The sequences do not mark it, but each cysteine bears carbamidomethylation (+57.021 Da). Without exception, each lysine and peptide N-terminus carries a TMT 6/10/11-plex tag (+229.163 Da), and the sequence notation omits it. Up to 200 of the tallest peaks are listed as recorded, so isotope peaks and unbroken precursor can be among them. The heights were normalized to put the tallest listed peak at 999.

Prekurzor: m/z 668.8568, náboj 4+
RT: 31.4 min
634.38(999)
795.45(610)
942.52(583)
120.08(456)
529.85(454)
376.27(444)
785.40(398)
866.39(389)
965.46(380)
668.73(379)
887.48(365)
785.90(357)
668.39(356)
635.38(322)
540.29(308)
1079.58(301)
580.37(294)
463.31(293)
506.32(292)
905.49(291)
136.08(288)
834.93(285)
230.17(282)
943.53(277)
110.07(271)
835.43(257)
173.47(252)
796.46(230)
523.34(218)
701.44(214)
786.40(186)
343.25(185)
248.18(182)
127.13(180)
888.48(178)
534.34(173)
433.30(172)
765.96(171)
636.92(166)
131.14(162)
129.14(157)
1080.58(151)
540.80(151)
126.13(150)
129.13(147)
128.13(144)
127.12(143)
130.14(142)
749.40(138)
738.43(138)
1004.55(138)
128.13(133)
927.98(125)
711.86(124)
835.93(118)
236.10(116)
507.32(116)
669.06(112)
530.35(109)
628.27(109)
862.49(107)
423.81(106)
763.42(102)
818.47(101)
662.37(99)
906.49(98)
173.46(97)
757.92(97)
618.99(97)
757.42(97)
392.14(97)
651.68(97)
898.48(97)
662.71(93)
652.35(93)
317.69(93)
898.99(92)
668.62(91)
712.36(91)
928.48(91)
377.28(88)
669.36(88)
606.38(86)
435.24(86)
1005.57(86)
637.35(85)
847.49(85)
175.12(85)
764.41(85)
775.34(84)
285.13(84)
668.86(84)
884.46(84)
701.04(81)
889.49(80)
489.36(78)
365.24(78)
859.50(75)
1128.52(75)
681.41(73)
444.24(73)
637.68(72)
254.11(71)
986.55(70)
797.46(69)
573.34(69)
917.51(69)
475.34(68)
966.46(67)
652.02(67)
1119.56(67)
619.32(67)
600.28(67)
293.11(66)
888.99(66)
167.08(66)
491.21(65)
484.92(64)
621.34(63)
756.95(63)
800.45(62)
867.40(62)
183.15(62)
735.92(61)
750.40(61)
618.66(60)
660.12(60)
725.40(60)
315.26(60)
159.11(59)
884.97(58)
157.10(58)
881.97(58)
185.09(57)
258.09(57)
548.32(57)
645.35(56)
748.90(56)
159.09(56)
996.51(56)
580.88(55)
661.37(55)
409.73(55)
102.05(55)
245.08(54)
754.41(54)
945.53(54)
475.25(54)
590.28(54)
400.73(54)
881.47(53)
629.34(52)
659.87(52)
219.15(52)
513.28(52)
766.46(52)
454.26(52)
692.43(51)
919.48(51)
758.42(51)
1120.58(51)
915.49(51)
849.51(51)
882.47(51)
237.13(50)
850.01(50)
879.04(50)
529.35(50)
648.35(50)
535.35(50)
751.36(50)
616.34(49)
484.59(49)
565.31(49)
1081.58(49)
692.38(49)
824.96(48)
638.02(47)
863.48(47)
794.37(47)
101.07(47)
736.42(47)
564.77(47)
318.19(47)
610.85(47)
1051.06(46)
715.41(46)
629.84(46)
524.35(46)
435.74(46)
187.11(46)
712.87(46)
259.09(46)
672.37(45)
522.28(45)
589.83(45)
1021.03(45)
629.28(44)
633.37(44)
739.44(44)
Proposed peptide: IYQPSSVVFDEVHFGGFASK (near certain, 99%)
Formula: C120[13C]8H188N26[15N]2O34
Bond coverage: 17 of 19
Neutral mass: 2671.398 Da
Order not fixed by the main ion series: P4-S5, D10-E11
Fragment matches:
- 376.27: y1
- 463.31: y2
- 534.34: y3
- 681.41: y4
- 738.43: y5
- 795.45: y6
- 942.52: y7
- 1079.58: y8
- 540.29: y8++
- 589.83: y9++
- 711.86: y11++
- 785.40: y12++
- 834.93: y13++
- 884.46: y14++
- 927.98: y15++
- 618.99: y15+++
- 343.25: b1
- 506.32: b2
- 634.38: b3
- 818.47: b5
- 905.49: b6
- 1004.55: b7
- 996.51: b16++
- 645.35: y10-H2O++
- 800.45: b5-H2O
- 887.48: b6-H2O
- 986.55: b7-H2O
- 315.26: a1
- 606.38: a3
- 668.86: precursor++++
- 157.10: int(PS-CO)
- 159.11: int(SV-CO)
- 167.08: int(PS-H2O)
- 185.09: int(PS)
- 187.11: int(SV)
- 237.13: int(VH)
- 245.08: int(DE)
- 285.13: int(HF)
- 392.14: int(FDE)
- 491.21: int(VFDE)
- 101.07: Imm-Q
- 102.05: Imm-E
- 110.07: Imm-H
- 120.08: Imm-F
- 136.08: Imm-Y
- 230.17: tag ion
- 126.13: tag reporter
- 127.12: tag reporter
- 127.13: tag reporter
- 128.13: tag reporter
- 128.13: tag reporter
- 129.13: tag reporter
- 129.14: tag reporter
- 130.14: tag reporter
- 131.14: tag reporter
- 377.28: y1 M+1
- 507.32: b2 M+1
- 535.35: y3 M+1
- 540.80: y8++ M+1
- 619.32: y15+++ M+1
- 635.38: b3 M+1
- 712.36: y11++ M+1
- 712.87: y11++ M+2
- 739.44: y5 M+1
- 785.90: y12++ M+1
- 786.40: y12++ M+2
- 796.46: y6 M+1
- 797.46: y6 M+2
- 835.43: y13++ M+1
- 835.93: y13++ M+2
- 884.97: y14++ M+1
- 888.48: b6-H2O M+1
- 889.49: b6-H2O M+2
- 906.49: b6 M+1
- 928.48: y15++ M+1
- 943.53: y7 M+1
- 1080.58: y8 M+1
- 1081.58: y8 M+2

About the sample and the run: Species sampled: Thermochaetoides thermophila. Sample conditions: strain: CGMCC 3.17990; material: mycelium; medium: CCM medium; time: 3 days growth; temperature: 30, 50 and 55 °C mixed in one TMT set; fraction: 13. Proteins were cut into peptides with trypsin. Instrument = Q Exactive Plus; fragmentation = HCD.